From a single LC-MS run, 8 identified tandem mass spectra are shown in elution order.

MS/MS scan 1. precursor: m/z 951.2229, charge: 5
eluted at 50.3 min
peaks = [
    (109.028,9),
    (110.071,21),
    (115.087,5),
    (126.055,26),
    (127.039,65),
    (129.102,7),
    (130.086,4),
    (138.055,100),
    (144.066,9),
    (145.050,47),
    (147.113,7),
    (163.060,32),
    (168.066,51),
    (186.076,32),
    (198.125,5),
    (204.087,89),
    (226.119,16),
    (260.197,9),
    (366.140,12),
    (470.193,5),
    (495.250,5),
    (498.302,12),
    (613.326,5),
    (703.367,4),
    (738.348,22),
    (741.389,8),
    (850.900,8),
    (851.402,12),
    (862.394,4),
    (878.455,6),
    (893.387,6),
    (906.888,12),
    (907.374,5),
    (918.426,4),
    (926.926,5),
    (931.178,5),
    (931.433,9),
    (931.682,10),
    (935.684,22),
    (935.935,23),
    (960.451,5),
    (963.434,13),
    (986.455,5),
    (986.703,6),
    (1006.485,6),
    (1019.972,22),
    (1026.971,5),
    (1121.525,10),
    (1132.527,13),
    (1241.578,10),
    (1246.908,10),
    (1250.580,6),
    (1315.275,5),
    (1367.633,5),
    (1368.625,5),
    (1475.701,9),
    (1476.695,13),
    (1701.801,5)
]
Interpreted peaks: {"147.11": "y(1) +K", "260.20": "y(2) +L", "498.30": "y(4) +TH", "613.33": "y(5) +D", "741.39": "y(6) +Q", "878.46": "y(7) +H", "1121.53": "y(9) +DQ", "1250.58": "y(10) +E", "1475.70": "y(12) +PQ", "738.35": "y(12)++", "850.90": "y(14)++ +PQ", "918.43": "b(15)++", "129.10": "y(1)-H2O", "130.09": "y(1)-NH3", "495.25": "y(8)-NH3++", "138.06": "HexNAc fragment oxonium", "144.07": "HexNAc fragment oxonium", "168.07": "HexNAc-2H2O oxonium", "186.08": "HexNAc-H2O oxonium", "204.09": "HexNAc oxonium", "366.14": "HexHexNAc oxonium", "1246.91": "Y1+++", "1368.63": "Y3+++", "198.13": "internal PQ-CO", "226.12": "internal PQ", "110.07": "immonium H", "851.40": "y(14)++ 13C", "1476.70": "y(12) 13C"}
Candidate sequences: {"FPERQQSN(HexNAc2Hex5)TC(cam)HSHLLPQPQEDQHQDTHLK": "90%"}

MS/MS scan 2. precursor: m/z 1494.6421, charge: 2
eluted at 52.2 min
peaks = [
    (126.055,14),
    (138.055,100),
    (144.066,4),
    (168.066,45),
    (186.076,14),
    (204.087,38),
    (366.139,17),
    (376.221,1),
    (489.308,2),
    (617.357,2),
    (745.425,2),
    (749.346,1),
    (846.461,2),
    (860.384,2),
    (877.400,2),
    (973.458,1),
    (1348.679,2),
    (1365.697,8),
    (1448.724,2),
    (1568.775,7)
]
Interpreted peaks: {"376.22": "y(3) +TQK", "489.31": "y(4) +L", "617.36": "y(5) +Q", "745.43": "y(6) +Q", "846.46": "y(7) +T", "749.35": "b(6)", "877.40": "b(7) +Q", "860.38": "b(7)-NH3", "973.46": "b(8)-NH3", "138.06": "HexNAc fragment oxonium", "144.07": "HexNAc fragment oxonium", "168.07": "HexNAc-2H2O oxonium", "186.08": "HexNAc-H2O oxonium", "204.09": "HexNAc oxonium", "366.14": "HexHexNAc oxonium", "1365.70": "Y0", "1568.78": "Y1"}
Candidate sequences: {"YLN(HexNAc4Hex5)ETQQLTQK": "90%"}

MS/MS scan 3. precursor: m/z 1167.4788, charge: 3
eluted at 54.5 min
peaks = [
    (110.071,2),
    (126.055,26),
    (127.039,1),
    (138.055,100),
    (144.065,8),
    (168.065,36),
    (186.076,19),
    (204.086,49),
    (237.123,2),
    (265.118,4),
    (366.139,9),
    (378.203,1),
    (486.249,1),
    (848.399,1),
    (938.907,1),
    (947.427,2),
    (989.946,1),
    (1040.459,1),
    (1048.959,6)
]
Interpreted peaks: {"486.25": "y(4)", "265.12": "b(2) +TY", "378.20": "b(3) +L", "848.40": "b(7)", "237.12": "a(2)", "138.06": "HexNAc fragment oxonium", "144.07": "HexNAc fragment oxonium", "168.07": "HexNAc-2H2O oxonium", "186.08": "HexNAc-H2O oxonium", "204.09": "HexNAc oxonium", "366.14": "HexHexNAc oxonium", "947.43": "Y0++", "1048.96": "Y1++", "110.07": "immonium H"}
Candidate sequences: {"TYLFGHEENSTEHAMK with an N-glycan of about 1607 Da, composition not settled": "90%"}

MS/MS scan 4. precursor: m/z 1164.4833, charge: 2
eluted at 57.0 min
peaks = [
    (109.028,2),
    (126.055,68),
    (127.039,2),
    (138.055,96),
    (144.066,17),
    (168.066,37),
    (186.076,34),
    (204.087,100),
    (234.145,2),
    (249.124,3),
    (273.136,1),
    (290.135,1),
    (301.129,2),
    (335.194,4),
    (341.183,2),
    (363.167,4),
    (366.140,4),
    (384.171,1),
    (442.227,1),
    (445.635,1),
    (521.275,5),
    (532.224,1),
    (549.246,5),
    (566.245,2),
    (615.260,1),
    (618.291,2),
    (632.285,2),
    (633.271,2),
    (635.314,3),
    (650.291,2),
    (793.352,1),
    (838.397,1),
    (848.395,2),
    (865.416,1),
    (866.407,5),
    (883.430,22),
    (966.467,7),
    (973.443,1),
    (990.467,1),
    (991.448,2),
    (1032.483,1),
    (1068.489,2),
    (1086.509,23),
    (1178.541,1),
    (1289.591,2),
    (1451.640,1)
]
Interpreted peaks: {"234.15": "y(2) +SK", "335.19": "y(3) +T", "521.28": "y(4) +W", "635.31": "y(5) +N", "249.12": "b(2) +TF", "363.17": "b(3) +N", "549.25": "b(4) +W", "650.29": "b(5) +T", "618.29": "y(5)-NH3", "532.22": "b(4)-NH3", "632.29": "b(5)-H2O", "633.27": "b(5)-NH3", "138.06": "HexNAc fragment oxonium", "144.07": "HexNAc fragment oxonium", "168.07": "HexNAc-2H2O oxonium", "186.08": "HexNAc-H2O oxonium", "204.09": "HexNAc oxonium", "366.14": "HexHexNAc oxonium", "883.43": "Y0", "1086.51": "Y1", "1289.59": "Y2", "1451.64": "Y3", "273.14": "internal NW-CO", "301.13": "internal NW"}
Candidate sequences: {"TFNWTSK carrying about 1445 Da of N-glycan of unsettled composition": "90%"}

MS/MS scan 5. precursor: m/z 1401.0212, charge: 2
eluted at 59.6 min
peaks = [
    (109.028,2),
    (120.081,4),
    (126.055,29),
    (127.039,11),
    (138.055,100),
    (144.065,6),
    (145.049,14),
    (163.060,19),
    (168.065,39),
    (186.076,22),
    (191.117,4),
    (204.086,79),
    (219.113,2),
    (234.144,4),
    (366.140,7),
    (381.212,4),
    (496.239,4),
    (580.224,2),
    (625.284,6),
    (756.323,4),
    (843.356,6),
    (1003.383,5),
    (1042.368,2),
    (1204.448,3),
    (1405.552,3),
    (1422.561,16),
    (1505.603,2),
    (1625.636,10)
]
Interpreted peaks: {"234.14": "y(2) +SK", "381.21": "y(3) +F", "496.24": "y(4) +D", "625.28": "y(5) +E", "756.32": "y(6) +M", "843.36": "y(7) +S", "1003.38": "y(8) +C(cam)", "1204.45": "y(10) +SN", "219.11": "b(2) +AF", "580.22": "b(5) +SNC(cam)", "1042.37": "b(9)", "191.12": "a(2)", "138.06": "HexNAc fragment oxonium", "144.07": "HexNAc fragment oxonium", "168.07": "HexNAc-2H2O oxonium", "186.08": "HexNAc-H2O oxonium", "204.09": "HexNAc oxonium", "366.14": "HexHexNAc oxonium", "1422.56": "Y0", "1625.64": "Y1", "120.08": "immonium F"}
Candidate sequences: {"AFSN(HexNAc2Hex6)C(cam)SMEDFSK": "90%"}

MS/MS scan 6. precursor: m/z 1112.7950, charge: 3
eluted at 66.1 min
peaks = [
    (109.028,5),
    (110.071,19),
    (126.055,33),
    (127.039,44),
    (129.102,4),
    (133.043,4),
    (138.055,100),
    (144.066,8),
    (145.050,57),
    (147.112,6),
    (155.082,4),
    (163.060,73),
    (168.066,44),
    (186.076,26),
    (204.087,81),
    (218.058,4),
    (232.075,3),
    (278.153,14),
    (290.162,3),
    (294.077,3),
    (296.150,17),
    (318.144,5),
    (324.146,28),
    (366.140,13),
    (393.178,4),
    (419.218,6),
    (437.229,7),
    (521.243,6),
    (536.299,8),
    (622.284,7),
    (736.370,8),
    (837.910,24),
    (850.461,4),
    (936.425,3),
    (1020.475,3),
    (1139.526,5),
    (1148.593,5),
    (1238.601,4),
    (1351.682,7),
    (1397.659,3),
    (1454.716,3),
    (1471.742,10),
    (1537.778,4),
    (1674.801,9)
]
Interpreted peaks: {"147.11": "y(1) +K", "278.15": "y(2) +M", "393.18": "y(3) +D", "521.24": "y(5) +GA", "622.28": "y(6) +T", "1148.59": "y(11)", "324.15": "b(2) +HW", "437.23": "b(3) +L", "536.30": "b(4) +V", "850.46": "b(7) +SNI", "129.10": "y(1)-H2O", "419.22": "b(3)-H2O", "296.15": "a(2)", "138.06": "HexNAc fragment oxonium", "144.07": "HexNAc fragment oxonium", "168.07": "HexNAc-2H2O oxonium", "186.08": "HexNAc-H2O oxonium", "204.09": "HexNAc oxonium", "366.14": "HexHexNAc oxonium", "736.37": "Y0++", "837.91": "Y1++", "1020.48": "Y3++", "1471.74": "Y0", "1674.80": "Y1", "110.07": "immonium H"}
Candidate sequences: {"HWLVSN(HexNAc2Hex9)ITGADMK": "90%"}

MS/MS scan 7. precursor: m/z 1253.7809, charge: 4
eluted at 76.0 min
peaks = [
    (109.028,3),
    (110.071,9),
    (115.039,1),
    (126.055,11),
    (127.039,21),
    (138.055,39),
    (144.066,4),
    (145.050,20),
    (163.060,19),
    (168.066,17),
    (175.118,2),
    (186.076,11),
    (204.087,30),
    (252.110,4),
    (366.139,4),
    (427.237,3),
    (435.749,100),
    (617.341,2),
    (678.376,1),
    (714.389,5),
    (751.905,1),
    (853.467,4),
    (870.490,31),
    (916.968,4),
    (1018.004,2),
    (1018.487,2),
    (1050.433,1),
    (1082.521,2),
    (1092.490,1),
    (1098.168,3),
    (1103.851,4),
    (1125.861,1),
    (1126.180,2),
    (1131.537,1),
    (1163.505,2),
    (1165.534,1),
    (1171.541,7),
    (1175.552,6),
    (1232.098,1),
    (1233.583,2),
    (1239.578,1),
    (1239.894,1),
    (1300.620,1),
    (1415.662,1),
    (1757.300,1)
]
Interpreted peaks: {"175.12": "y(1) +R", "617.34": "y(6)", "870.49": "y(8) +PR", "435.75": "y(8)++", "678.38": "y(13)++", "751.91": "y(14)++ +F", "916.97": "y(17)++ +SNE", "1018.00": "y(19)++ +SD", "1082.52": "y(20)++ +E", "1175.55": "y(21)++ +W", "1232.10": "y(22)++ +I", "1300.62": "y(23)++ +H", "252.11": "b(2) +HN", "853.47": "y(8)-NH3", "427.24": "y(8)-NH3++", "138.06": "HexNAc fragment oxonium", "144.07": "HexNAc fragment oxonium", "168.07": "HexNAc-2H2O oxonium", "186.08": "HexNAc-H2O oxonium", "204.09": "HexNAc oxonium", "366.14": "HexHexNAc oxonium", "1103.85": "Y0+++", "1171.54": "Y1+++", "110.07": "immonium H"}
Candidate sequences: {"HNN(HexNAc2Hex8)DTQHIWESDSNEFSVIADPRGNTLGR": "90%"}

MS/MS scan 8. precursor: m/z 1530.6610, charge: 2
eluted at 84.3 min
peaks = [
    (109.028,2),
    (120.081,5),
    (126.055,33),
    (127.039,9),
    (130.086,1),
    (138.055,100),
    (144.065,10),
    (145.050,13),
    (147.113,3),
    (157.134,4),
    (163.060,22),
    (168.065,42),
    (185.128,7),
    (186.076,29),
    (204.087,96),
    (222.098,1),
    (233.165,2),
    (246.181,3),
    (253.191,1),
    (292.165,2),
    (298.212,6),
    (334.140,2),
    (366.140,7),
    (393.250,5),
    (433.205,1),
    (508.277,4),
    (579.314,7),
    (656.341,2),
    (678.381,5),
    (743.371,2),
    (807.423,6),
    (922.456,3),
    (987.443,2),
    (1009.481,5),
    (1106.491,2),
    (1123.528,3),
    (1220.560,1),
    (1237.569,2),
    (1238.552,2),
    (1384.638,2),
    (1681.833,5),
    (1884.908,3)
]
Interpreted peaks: {"147.11": "y(1) +K", "246.18": "y(2) +V", "393.25": "y(3) +F", "508.28": "y(4) +D", "579.31": "y(5) +A", "678.38": "y(6) +V", "807.42": "y(7) +E", "922.46": "y(8) +D", "1009.48": "y(9) +S", "1123.53": "y(10) +N", "1237.57": "y(11) +N", "1384.64": "y(12) +F", "185.13": "b(2) +AL", "298.21": "b(3) +L", "130.09": "y(1)-NH3", "1106.49": "y(10)-NH3", "656.34": "b(6)-NH3", "743.37": "b(7)-NH3", "987.44": "b(9)-NH3", "157.13": "a(2)", "138.06": "HexNAc fragment oxonium", "144.07": "HexNAc fragment oxonium", "168.07": "HexNAc-2H2O oxonium", "186.08": "HexNAc-H2O oxonium", "204.09": "HexNAc oxonium", "366.14": "HexHexNAc oxonium", "1681.83": "Y0", "1884.91": "Y1", "334.14": "internal ADF", "433.21": "internal VADF", "120.08": "immonium F"}
Candidate sequences: {"ALLFN(HexNAc2Hex6)NSDEVADFVK": "90%"}

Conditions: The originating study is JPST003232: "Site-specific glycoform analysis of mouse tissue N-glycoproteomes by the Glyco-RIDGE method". The sample was sourced from Mus musculus. The study maps site-specific N-glycoforms across six mouse tissues (kidney, liver, pancreas, spleen, stomach, testis) to compare glycan heterogeneity between tissues. It uses an MS1-based glycopeptide detection method (Glyco-RIDGE). Glycopeptides were desialylated and some were fractionated on reversed-phase (ODS) before LC-MS. Protein digestion was performed with trypsin. The data come from LTQ Orbitrap Velos.